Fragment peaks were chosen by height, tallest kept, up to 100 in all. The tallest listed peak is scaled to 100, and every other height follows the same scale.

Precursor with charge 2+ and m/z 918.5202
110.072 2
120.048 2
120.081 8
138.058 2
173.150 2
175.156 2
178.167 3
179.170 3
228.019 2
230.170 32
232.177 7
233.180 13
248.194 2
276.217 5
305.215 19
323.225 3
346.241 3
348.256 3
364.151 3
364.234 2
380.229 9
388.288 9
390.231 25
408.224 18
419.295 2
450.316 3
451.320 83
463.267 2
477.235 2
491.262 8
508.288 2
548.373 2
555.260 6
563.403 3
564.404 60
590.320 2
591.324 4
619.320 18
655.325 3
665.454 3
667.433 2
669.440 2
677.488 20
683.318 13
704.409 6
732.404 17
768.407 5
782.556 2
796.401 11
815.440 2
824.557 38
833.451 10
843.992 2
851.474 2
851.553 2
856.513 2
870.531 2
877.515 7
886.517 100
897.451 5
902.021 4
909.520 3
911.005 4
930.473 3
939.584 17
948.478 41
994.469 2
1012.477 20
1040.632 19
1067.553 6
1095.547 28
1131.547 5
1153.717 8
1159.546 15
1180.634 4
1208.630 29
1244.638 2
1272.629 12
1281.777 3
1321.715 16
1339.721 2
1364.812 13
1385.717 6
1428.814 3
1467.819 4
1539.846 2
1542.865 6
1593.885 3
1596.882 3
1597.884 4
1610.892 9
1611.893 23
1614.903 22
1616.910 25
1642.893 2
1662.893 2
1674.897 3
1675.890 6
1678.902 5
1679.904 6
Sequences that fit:
  (tmtpro)-CM(ox)QLTDFILK(tmtpro) (firm)
Mods: a TMTpro tag on the N-terminus, oxidation on M2 and a TMTpro tag on K10 | Explained intensity: 68% | Bond coverage: 9 of 9 | Order not shown by the fragments: none
Fragment assignments: 120.081 is immonium F, 305.215 is whole tag, 364.151 is internal TDF, 380.229 is a1, 408.224 is b1, 451.320 is y1, 477.235 is internal LTDF, 491.262 is b2-CH4SO, 555.260 is b2, 564.404 is y2, 619.320 is b3-CH4SO, 655.325 is a3, 677.488 is y3, 683.318 is b3, 732.404 is b4-CH4SO, 768.407 is a4, 796.401 is b4, 824.557 is y4, 833.451 is b5-CH4SO, 886.517 is precursor-CH4SO 2+, 897.451 is b5, 909.520 is precursor-H2O 2+, 939.584 is y5, 948.478 is b6-CH4SO, 994.469 is b6-H2O, 1012.477 is b6, 1040.632 is y6, 1095.547 is b7-CH4SO, 1131.547 is a7, 1153.717 is y7, 1159.546 is b7, 1208.630 is b8-CH4SO, 1244.638 is a8, 1272.629 is b8, 1281.777 is y8, 1321.715 is b9-CH4SO, 1364.812 is y9-CH4SO, 1385.717 is b9, 1428.814 is y9

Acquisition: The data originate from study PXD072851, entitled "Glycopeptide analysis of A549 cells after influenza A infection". Conditions of this sample: organism: Homo sapiens; influenza A virus; strain: A549; material: cells; fraction: F13. Proteolytic enzyme: trypsin. MS/MS fragmentation: HCD.